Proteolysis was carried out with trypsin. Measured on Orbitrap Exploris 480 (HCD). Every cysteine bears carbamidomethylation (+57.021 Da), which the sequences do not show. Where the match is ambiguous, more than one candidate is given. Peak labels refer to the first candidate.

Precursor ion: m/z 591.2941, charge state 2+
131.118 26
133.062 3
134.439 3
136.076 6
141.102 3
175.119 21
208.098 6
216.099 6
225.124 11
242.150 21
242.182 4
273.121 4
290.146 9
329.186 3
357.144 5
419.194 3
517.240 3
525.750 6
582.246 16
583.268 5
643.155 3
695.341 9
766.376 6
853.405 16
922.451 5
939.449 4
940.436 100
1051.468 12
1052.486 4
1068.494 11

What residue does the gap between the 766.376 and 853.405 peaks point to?
The step is 87.029; serine (S) has residue mass 87.032 and matches it.

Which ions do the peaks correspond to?
y1 175.119
y2 290.146
y3 419.194
y4 582.246
y5 695.341
y6 766.376
y7 853.405
y8 940.436
y9 1068.494
b2 242.150
b3 329.186
y2-NH3 273.121
y9-NH3 1051.468
y9-H2O++ 525.750
b2-NH3 225.124
QS internal 216.099
immonium Y 136.076

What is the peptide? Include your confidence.
#1 IQSSALYEDR, high